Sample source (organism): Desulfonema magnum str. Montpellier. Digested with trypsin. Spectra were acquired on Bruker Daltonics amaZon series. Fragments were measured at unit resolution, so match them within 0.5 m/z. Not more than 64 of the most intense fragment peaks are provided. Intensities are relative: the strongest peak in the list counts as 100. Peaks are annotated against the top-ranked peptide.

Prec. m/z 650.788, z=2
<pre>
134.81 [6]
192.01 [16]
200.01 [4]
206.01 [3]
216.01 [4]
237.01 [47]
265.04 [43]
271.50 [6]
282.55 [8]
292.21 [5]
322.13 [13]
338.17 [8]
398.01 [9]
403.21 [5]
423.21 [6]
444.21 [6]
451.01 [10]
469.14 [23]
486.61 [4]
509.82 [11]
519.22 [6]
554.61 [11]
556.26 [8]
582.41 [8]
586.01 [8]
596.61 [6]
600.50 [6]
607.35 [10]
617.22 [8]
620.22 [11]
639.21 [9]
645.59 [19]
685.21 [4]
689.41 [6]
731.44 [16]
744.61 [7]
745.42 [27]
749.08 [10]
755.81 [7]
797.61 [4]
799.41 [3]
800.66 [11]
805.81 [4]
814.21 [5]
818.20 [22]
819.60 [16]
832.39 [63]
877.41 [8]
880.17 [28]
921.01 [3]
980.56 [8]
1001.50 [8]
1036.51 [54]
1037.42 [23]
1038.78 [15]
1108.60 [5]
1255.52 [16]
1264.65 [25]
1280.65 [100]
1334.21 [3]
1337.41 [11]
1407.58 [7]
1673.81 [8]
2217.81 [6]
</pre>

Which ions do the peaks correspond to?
[(237.01, "a2"), (265.04, "b2"), (322.13, "b3"), (338.17, "y2"), (451.01, "b4-H2O"), (469.14, "b4"), (509.82, "y8-H2O^2"), (519.22, "y8^2"), (556.26, "b5"), (600.50, "y9^2"), (685.21, "b6"), (745.42, "y5"), (814.21, "y6-H2O"), (832.39, "y6"), (1036.51, "y8"), (1037.42, "y8 iso1"), (1108.60, "b9-H2O")]

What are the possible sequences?
TYGFSEDYYR [0.99]